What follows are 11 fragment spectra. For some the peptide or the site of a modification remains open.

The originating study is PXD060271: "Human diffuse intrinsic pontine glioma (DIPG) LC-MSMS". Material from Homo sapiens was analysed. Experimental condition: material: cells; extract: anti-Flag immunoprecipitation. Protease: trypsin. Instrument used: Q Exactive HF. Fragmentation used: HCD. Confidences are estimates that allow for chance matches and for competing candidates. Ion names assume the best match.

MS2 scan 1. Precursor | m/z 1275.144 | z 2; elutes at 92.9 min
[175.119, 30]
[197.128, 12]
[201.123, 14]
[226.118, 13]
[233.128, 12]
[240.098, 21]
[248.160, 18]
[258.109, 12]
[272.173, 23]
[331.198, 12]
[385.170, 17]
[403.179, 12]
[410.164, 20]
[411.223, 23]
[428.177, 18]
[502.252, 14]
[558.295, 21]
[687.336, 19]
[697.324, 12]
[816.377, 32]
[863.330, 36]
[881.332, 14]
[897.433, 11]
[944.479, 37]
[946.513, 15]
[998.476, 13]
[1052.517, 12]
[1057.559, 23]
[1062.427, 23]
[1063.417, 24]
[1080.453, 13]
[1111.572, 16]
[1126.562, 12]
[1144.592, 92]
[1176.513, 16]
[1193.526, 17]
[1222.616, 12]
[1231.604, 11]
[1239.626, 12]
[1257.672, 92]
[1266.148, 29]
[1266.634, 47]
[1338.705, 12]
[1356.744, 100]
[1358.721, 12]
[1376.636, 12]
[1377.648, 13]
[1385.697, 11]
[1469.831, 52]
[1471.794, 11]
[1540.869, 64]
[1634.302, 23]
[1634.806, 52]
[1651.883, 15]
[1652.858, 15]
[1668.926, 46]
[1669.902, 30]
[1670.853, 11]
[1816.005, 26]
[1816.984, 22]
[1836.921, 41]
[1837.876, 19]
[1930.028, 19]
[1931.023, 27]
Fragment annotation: 248.160 (y2+ +TK), 411.223 (y3+ +Y), 558.295 (y4+ +F), 687.336 (y5+ +E), 816.377 (y6+ +E), 944.479 (y7+ +K), 1057.559 (y8+ +L), 1144.592 (y9+ +S), 1257.672 (y10+ +I), 1356.744 (y11+ +V), 1469.831 (y12+ +I), 1540.869 (y13+ +A), 1668.926 (y14+ +Q), 1816.005 (y15+ +F), 1930.028 (y16+ +N), 258.109 (b2+ +EQ), 1080.453 (b9+), 1193.526 (b10+ +I), 1651.883 (y14-NH3+), 240.098 (b2-H2O+), 428.177 (b4-H2O+), 863.330 (b7-H2O+), 1062.427 (b9-H2O+), 1063.417 (b9-NH3+), 1176.513 (b10-NH3+), 1266.634 (precursor-NH3++), 201.123 (internal-IS), 1931.023 (y16+ isotope)
Top candidate: EQSTC[Propionamide]NFQAIVISLKEEFYTK (confidence 0.75)

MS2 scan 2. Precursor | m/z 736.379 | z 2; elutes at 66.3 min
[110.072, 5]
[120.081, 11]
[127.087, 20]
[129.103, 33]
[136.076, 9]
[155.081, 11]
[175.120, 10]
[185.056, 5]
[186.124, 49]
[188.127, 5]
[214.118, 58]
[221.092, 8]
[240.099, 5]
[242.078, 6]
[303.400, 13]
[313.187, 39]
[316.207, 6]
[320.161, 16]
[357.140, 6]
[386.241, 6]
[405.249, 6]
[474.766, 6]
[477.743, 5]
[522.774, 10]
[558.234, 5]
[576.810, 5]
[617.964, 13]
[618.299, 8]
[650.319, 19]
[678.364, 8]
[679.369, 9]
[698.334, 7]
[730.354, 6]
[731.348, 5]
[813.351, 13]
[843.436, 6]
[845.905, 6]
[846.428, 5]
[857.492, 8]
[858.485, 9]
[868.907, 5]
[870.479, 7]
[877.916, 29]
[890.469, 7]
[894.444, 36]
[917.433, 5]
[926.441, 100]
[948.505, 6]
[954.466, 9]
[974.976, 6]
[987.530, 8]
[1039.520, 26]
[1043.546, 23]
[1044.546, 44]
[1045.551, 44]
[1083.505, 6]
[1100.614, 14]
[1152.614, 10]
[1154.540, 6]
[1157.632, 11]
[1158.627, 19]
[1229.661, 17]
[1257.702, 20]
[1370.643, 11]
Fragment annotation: 175.120 (y1+ +R), 698.334 (y5+), 813.351 (y6+ +D), 926.441 (y7+ +L), 1039.520 (y8+ +I), 1152.614 (y9+ +I), 576.810 (y9++), 221.092 (b2+ +YG), 320.161 (b3+ +V), 110.072 (Imm-H), 136.076 (Imm-Y)
Top candidate: YGVIILDEAH[Carbamidomethyl]ER (confidence 0.40); YGVIILDEAHE[Carbamidomethyl]R (confidence 0.20); YGVIILDE[Carbamidomethyl]AHER (confidence 0.15)
Too few site-determining ions to place the modification firmly.

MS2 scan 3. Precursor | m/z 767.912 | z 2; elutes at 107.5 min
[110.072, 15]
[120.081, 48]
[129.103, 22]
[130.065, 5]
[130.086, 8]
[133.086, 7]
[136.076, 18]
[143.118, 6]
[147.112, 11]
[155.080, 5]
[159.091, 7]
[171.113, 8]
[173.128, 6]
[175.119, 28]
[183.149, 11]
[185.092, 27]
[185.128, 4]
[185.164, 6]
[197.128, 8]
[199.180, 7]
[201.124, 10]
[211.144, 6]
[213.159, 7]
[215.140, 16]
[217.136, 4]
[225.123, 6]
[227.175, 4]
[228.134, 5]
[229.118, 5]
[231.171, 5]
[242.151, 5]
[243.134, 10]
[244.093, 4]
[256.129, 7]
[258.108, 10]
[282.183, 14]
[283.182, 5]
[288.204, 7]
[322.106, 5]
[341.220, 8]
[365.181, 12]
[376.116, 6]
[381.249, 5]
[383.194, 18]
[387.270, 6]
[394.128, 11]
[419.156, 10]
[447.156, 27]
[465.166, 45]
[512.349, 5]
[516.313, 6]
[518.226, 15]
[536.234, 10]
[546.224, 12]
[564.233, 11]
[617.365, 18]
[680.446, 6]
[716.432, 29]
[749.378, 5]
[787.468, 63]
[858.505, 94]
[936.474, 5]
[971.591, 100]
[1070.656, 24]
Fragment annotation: 175.119 (y1+ +R), 288.204 (y2+ +I), 387.270 (y3+ +V), 516.313 (y4+ +E), 617.365 (y5+ +T), 716.432 (y6+ +V), 787.468 (y7+ +A), 858.505 (y8+ +A), 971.591 (y9+ +L), 1070.656 (y10+ +V), 243.134 (b2+ +EI), 394.128 (b3+ +C[Trioxidation]), 465.166 (b4+ +A), 564.233 (b5+ +V), 225.123 (b2-H2O+), 376.116 (b3-H2O+), 447.156 (b4-H2O+), 546.224 (b5-H2O+), 215.140 (a2+), 143.118 (internal-AV-CO), 171.113 (internal-AV), 173.128 (internal-VT-CO), 185.128 (internal-LA), 185.164 (internal-VL-CO), 201.124 (internal-VT), 213.159 (internal-VL), 229.118 (internal-EV), 242.151 (internal-AAV), 322.106 (internal-C[Trioxidation]AV)
Top candidate: EIC[Trioxidation]AVLAAVTEVIR (confidence 0.90)

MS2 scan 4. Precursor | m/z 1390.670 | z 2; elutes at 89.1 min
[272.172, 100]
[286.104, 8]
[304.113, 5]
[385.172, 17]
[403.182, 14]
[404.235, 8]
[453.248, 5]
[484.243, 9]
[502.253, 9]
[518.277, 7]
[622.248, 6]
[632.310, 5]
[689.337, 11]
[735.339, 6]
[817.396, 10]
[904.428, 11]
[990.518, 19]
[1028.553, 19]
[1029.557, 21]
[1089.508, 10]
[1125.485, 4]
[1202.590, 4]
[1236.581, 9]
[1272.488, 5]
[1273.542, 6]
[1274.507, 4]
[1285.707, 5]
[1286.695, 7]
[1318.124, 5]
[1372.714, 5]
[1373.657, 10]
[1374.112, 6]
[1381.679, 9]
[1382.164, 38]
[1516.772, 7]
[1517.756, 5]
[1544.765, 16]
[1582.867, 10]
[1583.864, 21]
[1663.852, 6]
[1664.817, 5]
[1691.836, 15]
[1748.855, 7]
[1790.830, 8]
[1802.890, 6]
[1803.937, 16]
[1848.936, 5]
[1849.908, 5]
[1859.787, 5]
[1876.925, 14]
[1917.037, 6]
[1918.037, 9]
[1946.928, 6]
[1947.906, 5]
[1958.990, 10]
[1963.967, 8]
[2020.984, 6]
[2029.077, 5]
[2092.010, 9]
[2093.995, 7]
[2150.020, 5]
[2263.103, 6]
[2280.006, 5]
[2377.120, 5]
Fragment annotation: 404.235 (y3+ +WAK), 518.277 (y4+ +N), 632.310 (y5+ +N), 689.337 (y6+ +G), 817.396 (y8+ +GA), 904.428 (y9+ +S), 1089.508 (y11+ +GQ), 1236.581 (y12+ +F), 1790.830 (y17+), 1946.928 (y18+ +R), 2093.995 (y19+ +F), 990.518 (b9+), 1544.765 (b14+), 1691.836 (b15+ +F), 1748.855 (b16+ +G), 1876.925 (b17+ +Q), 1963.967 (b18+ +S), 2020.984 (b19+ +G), 2092.010 (b20+ +A), 2263.103 (b22+ +GN), 2377.120 (b23+ +N), 1516.772 (a14+), 1663.852 (a15+), 1381.679 (precursor-H2O++), 1382.164 (precursor-NH3++)
Top candidate: SGPFGQIFRPD[Dehydrated]NFVFGQSGAGNNWAK (confidence 0.45)

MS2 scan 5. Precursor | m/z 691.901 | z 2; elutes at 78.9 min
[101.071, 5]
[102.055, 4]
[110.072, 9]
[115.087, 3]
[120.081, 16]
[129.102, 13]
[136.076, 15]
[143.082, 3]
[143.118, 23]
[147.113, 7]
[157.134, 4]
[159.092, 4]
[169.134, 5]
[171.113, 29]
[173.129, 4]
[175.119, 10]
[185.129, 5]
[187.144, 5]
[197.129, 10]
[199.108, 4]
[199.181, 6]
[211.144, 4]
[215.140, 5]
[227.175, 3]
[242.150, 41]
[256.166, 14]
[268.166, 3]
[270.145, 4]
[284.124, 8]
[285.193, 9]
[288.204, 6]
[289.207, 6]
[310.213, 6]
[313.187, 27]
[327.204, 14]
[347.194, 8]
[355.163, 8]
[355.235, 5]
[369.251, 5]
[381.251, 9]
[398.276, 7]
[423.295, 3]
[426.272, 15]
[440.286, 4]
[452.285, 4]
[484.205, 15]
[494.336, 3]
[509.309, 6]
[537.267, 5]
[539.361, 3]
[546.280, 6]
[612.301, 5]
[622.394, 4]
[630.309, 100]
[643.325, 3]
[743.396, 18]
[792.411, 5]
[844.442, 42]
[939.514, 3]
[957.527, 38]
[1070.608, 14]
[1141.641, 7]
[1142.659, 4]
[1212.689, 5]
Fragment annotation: 147.113 (y1+ +K), 347.194 (y3+ +AE), 630.309 (y5+ +PE[Carbamidomethyl]), 743.396 (y6+ +I), 844.442 (y7+ +T), 957.527 (y8+ +L), 1070.608 (y9+ +L), 1141.641 (y10+ +A), 1212.689 (y11+ +A), 171.113 (b2+ +AV), 242.150 (b3+ +A), 313.187 (b4+ +A), 426.272 (b5+ +L), 539.361 (b6+ +L), 129.102 (y1-H2O+), 612.301 (y5-H2O+), 939.514 (y8-H2O+), 622.394 (b7-H2O+), 143.118 (a2+), 285.193 (a4+), 398.276 (a5+), 115.087 (internal-AA-CO), 143.082 (internal-AA), 157.134 (internal-AL-CO), 185.129 (internal-AL), 187.144 (internal-LT-CO), 197.129 (internal-LT-H2O), 199.181 (internal-LL-CO), 211.144 (internal-IP), 215.140 (internal-LT), 227.175 (internal-LL), 256.166 (internal-AAL), 284.124 (internal-PE[Carbamidomethyl]), 355.163 (internal-PE[Carbamidomethyl]A), 355.235 (internal-VAAL), 369.251 (internal-AALL), 484.205 (internal-PE[Carbamidomethyl]AE), 102.055 (Imm-E)
Top candidate: AVAALLTIPE[Carbamidomethyl]AEK (confidence 0.70)

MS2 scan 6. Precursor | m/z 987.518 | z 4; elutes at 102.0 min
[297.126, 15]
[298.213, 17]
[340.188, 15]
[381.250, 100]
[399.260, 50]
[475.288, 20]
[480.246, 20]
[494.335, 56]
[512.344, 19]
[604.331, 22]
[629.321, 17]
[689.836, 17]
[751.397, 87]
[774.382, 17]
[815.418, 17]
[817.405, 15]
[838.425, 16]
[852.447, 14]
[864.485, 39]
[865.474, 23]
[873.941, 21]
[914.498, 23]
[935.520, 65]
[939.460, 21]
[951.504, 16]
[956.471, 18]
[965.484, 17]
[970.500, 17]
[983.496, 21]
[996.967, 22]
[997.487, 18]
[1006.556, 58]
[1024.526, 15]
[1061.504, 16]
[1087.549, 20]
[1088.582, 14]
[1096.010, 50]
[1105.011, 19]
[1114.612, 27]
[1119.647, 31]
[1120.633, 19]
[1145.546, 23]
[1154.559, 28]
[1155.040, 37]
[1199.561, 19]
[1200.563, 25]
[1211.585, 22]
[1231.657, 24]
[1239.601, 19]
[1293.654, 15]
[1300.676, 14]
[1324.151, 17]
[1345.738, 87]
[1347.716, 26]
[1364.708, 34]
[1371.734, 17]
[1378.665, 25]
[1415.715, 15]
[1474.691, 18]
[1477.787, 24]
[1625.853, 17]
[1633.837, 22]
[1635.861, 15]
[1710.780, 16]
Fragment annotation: 475.288 (y4+), 604.331 (y5+ +E), 751.397 (y6+ +F), 864.485 (y7+ +I), 935.520 (y8+ +A), 1006.556 (y9+ +A), 1119.647 (y10+ +L), 1345.738 (y12+ +PE), 1633.837 (y15+ +SSN), 298.213 (b3+ +ALL), 399.260 (b4+ +T), 512.344 (b5+ +I), 1231.657 (y11-NH3+), 381.250 (b4-H2O+), 494.335 (b5-H2O+), 1477.787 (b14-NH3+), 340.188 (internal-IPE)
Top candidate: ALLTIPEAEKSPLMSEFQSQISSNPELAAIFESIQK (confidence 0.90)

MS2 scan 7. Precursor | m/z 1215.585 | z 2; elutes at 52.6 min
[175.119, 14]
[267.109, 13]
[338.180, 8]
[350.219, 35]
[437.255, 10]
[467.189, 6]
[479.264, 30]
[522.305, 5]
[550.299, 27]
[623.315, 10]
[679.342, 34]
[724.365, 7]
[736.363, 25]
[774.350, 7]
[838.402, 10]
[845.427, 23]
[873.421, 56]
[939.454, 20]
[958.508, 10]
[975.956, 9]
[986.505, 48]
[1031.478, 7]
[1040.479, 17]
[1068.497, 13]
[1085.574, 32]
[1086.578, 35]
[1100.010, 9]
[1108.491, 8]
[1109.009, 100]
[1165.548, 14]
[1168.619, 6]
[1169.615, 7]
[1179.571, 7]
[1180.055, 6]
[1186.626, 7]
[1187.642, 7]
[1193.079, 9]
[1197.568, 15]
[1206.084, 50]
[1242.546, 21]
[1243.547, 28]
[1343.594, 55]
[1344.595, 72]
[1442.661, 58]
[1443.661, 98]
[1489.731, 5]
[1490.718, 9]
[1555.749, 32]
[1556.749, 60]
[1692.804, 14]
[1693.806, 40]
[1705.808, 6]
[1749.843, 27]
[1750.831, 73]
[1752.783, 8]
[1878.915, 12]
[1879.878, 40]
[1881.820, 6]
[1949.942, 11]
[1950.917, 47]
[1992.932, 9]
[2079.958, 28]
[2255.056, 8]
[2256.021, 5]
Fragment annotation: no ion series assigned
Top candidate: none found

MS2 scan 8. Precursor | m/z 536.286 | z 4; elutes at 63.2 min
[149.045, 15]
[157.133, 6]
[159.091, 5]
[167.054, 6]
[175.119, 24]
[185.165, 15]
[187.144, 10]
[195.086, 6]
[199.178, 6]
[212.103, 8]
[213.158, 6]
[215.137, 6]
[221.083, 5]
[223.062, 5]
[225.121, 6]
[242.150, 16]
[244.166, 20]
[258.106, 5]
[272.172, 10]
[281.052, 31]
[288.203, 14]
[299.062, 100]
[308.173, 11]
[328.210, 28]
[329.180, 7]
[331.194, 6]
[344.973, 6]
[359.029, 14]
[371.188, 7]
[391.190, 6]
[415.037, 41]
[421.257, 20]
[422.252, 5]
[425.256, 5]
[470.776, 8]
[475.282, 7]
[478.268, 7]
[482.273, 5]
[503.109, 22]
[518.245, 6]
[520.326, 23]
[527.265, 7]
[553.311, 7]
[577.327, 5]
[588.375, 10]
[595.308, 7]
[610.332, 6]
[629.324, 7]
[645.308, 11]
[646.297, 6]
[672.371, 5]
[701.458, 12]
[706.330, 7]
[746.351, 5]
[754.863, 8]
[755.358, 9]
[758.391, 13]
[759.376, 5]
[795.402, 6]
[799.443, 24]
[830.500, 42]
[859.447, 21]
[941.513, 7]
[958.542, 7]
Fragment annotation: 175.119 (y1+ +R), 288.203 (y2+ +I), 195.086 (b2+ +HG), 308.173 (b3+ +L), 421.257 (b4+ +L), 520.326 (b5+ +V), 795.402 (b14++), 754.863 (y12-NH3++)
Top candidate: HGLLVPNNTTDQE[Carbamidomethyl]LQHIR (confidence 0.20); HGLLVPNNTTD[Carbamidomethyl]QELQHIR (confidence 0.10); HGLLVPNNTTDQELQH[Carbamidomethyl]IR (confidence 0.05)
Too few site-determining ions to place the modification firmly.

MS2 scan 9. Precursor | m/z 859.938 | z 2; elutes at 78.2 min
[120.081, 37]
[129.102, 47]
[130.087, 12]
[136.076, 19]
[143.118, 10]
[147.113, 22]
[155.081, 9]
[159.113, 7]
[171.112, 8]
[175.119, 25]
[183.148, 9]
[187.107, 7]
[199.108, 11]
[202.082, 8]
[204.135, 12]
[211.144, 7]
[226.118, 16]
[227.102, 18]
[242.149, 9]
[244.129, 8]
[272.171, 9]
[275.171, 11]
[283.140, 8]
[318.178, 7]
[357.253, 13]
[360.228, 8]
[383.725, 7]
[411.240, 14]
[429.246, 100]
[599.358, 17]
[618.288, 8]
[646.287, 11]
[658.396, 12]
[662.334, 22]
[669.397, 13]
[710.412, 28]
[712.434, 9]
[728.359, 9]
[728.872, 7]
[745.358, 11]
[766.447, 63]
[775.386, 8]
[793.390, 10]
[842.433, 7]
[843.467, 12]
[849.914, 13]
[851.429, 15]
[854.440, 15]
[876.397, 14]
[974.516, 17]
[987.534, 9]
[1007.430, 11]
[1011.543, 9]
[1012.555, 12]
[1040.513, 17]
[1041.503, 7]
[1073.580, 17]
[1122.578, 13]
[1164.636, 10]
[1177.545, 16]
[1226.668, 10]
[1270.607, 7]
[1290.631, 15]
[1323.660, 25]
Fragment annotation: 147.113 (y1+ +K), 204.135 (y2+ +G), 275.171 (y3+ +A), 429.246 (y5+ +PG), 599.358 (y7+ +GL), 712.434 (y8+ +I), 843.467 (y9+ +M), 974.516 (y10+ +M), 1073.580 (y11+ +V), 244.129 (b2+ +KD), 646.287 (b5+ +C[Carbamidomethyl]E[Methyl]V), 745.358 (b6+ +V), 876.397 (b7+ +M), 1007.430 (b8+ +M), 1177.545 (b10+ +IG), 1290.631 (b11+ +L), 129.102 (y1-H2O+), 130.087 (y1-NH3+), 187.107 (y2-NH3+), 226.118 (b2-H2O+), 227.102 (b2-NH3+), 618.288 (a5+), 851.429 (precursor-NH3++), 283.140 (internal-PGAG)
Top candidate: KDC[Carbamidomethyl]E[Methyl]VVMMIGLPGAGK (confidence 0.85)

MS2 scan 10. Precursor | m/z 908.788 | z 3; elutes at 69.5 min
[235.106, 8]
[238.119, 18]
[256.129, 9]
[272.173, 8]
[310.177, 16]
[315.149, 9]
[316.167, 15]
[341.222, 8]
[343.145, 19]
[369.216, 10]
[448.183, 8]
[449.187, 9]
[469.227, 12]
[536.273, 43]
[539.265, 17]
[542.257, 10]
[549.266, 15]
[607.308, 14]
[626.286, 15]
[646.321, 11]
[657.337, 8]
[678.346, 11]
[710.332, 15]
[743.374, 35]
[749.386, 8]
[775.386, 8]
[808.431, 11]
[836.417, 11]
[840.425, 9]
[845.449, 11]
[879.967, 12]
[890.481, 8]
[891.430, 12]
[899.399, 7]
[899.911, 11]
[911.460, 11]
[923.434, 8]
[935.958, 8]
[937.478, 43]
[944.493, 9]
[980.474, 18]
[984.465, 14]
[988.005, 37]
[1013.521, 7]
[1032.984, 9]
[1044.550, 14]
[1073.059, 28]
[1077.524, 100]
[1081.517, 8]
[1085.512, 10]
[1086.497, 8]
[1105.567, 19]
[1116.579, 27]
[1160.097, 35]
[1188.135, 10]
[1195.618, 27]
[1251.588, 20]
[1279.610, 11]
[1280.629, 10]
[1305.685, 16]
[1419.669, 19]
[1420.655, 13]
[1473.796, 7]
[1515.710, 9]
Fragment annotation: 310.177 (y2+ +YK), 536.273 (y4+ +PE), 607.308 (y5+ +A), 678.346 (y6+ +A), 749.386 (y7+ +A), 836.417 (y8+ +S), 923.434 (y9+ +S), 980.474 (y10+ +G), 1077.524 (y11+ +P), 539.265 (y11++), 1251.588 (y12+ +C[Propionamide]), 626.286 (y12++), 1419.669 (y14+ +PA), 710.332 (y14++), 984.465 (y20++), 1032.984 (y21++ +P), 1081.517 (y22++ +P), 256.129 (b3+ +ASP), 369.216 (b4+ +L), 1305.685 (b14+), 1473.796 (b16+ +PA), 238.119 (b3-H2O+), 341.222 (a4+), 343.145 (internal-PAC[Propionamide]), 549.266 (internal-PPPGAE)
Top candidate: ASPLPPPPPPPGAEPAC[Propionamide]PGSSAAAPEYK (confidence 0.75)

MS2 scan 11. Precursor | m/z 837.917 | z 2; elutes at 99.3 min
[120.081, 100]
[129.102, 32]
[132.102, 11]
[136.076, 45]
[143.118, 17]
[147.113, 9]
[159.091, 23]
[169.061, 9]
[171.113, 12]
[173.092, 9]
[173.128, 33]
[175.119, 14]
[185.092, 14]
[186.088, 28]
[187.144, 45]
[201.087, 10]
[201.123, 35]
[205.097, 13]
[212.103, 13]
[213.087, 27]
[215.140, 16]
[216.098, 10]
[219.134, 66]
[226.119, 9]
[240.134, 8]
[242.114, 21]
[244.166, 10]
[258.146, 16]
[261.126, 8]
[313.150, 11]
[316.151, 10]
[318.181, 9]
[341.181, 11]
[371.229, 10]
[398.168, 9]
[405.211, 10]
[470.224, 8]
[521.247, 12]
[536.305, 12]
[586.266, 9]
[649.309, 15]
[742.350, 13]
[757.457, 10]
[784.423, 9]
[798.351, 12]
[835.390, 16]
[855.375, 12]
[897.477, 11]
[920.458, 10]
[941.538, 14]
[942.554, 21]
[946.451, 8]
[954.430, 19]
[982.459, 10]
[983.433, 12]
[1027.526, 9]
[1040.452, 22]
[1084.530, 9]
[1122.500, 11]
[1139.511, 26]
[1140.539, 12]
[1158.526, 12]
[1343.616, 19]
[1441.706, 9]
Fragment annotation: 132.102 (y1+ +L), 219.134 (y2+ +S), 536.305 (y5+ +FGL), 186.088 (b2+ +AN), 398.168 (b4+ +PD), 983.433 (b9+), 1040.452 (b10+ +G), 1139.511 (b11+ +V), 1343.616 (b13+ +FG), 201.123 (y2-H2O+), 371.229 (y4-H2O+), 169.061 (b2-NH3+), 1122.500 (b11-NH3+), 240.134 (internal-GLS-H2O), 258.146 (internal-GLS), 313.150 (internal-PNT), 318.181 (internal-FGL), 405.211 (internal-FGLS), 586.266 (internal-PNTC[Carbamidomethyl]L), 120.081 (Imm-F)
Top candidate: ANPDPNTC[Carbamidomethyl]LGVFGLSL (confidence 0.99)